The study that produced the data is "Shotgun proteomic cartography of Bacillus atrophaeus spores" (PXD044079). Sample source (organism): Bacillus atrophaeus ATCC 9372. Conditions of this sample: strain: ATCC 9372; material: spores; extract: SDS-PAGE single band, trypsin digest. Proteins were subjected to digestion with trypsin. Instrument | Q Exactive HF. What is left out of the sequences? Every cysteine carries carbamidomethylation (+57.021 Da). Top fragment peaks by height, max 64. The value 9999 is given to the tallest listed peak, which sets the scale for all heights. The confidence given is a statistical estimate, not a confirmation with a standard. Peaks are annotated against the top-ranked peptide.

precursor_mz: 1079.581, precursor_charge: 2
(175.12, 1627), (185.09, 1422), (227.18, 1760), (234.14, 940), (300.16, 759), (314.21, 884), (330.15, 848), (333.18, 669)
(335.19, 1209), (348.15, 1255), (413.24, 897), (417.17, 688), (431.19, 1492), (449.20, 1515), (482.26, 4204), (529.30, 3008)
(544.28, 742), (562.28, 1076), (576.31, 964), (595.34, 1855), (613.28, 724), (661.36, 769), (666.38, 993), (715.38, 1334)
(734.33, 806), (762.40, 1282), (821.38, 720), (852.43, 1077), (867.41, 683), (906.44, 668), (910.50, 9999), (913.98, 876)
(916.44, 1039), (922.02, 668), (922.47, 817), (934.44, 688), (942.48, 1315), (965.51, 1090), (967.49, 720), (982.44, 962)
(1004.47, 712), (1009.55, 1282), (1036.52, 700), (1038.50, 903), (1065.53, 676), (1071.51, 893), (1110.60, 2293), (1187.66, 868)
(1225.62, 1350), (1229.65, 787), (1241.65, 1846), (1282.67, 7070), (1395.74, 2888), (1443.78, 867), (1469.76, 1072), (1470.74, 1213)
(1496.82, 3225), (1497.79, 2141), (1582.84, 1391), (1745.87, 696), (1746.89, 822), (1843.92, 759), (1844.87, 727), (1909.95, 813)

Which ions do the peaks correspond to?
{"333.18": "y3 +EGK", "529.30": "y5 +PV", "715.38": "y6 +W", "852.43": "y7 +H", "965.51": "y8 +I", "1241.65": "y10 +YL", "1469.76": "y12 +DL", "1582.84": "y13 +L", "413.24": "b4", "576.31": "b5 +Y", "1443.78": "b12"}

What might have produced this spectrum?
LGLEYLDLYLIHWPVEGK, probable, 95%
Another precursor seems to contribute: LLSPSYTLGDTVPFAIFTSK, 2+, precursor 1079.08. Ions: b2 227.18, y2 234.14, b3 314.21, y3 335.19, y4 482.26, y5 595.34, b6 661.36, y6 666.38, b7 762.40, y8 910.50, y13 1395.74, y16 1746.89